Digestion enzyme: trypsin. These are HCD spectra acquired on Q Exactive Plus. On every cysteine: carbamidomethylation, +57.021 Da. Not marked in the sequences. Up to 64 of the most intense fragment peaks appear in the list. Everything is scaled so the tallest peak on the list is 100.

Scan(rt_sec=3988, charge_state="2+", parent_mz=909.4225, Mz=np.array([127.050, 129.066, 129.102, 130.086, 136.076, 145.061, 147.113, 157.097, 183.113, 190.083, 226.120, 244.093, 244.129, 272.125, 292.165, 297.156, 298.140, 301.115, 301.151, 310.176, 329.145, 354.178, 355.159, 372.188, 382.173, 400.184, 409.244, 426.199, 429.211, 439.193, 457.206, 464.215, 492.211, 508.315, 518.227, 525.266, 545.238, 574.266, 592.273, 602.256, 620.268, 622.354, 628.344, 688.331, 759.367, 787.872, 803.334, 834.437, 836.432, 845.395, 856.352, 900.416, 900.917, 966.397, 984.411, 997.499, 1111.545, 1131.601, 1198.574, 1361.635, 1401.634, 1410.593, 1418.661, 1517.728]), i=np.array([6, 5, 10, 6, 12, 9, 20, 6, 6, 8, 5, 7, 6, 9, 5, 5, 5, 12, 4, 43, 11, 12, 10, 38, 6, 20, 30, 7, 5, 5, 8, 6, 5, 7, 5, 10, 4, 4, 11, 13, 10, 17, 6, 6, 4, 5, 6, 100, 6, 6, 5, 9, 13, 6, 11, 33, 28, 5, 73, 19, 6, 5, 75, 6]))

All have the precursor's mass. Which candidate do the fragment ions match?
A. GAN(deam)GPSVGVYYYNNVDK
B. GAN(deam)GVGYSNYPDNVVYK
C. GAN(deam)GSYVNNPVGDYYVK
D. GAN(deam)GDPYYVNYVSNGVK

Select B (GAN(deam)GVGYSNYPDNVVYK).

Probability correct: 0.99
Fragment annotation:
- 129.066: b(2)
- 129.102: y(1)-H2O
- 130.086: y(1)-NH3
- 136.076: immonium Y
- 147.113: y(1)
- 157.097: internal GV
- 244.093: b(3)
- 272.125: internal N(deam)GV
- 292.165: y(2)-H2O
- 301.115: b(4)
- 310.176: y(2)
- 329.145: internal DNV
- 372.188: a(5)
- 382.173: b(5)-H2O
- 400.184: b(5)
- 409.244: y(3)
- 426.199: internal PDNV
- 429.211: a(6)
- 439.193: b(6)-H2O
- 457.206: b(6)
- 508.315: y(4)
- 525.266: internal PDNVV
- 592.273: a(7)
- 602.256: b(7)-H2O
- 620.268: b(7)
- 622.354: y(5)
- 688.331: internal PDNVVY
- 759.367: y(13)^2
- 787.872: y(14)^2
- 803.334: b(9)-H2O
- 834.437: y(7)
- 845.395: y(15)^2
- 900.416: prec-H2O^2
- 900.917: prec-NH3^2
- 966.397: b(10)-H2O
- 984.411: b(10)
- 997.499: y(8)
- 1111.545: y(9)
- 1198.574: y(10)
- 1361.635: y(11)
- 1401.634: y(12)-NH3
- 1418.661: y(12)
- 1517.728: y(13)